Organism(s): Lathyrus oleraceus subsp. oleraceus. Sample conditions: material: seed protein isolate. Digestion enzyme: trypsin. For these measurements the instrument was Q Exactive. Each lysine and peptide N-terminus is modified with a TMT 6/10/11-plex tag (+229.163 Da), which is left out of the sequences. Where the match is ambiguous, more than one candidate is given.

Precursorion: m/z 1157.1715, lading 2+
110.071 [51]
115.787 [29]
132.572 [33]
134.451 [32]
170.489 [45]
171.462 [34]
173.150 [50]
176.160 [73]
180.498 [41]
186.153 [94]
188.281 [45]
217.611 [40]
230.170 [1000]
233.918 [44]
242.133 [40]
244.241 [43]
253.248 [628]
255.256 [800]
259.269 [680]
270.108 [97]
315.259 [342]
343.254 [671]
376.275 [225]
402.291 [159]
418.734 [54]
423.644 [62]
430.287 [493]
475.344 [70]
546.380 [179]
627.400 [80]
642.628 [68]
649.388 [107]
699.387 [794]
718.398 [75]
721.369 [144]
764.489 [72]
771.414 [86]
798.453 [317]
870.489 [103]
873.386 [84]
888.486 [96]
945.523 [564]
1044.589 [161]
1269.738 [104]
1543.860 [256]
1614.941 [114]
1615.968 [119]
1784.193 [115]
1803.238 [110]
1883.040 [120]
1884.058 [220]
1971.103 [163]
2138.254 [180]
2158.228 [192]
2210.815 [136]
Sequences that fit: unidentified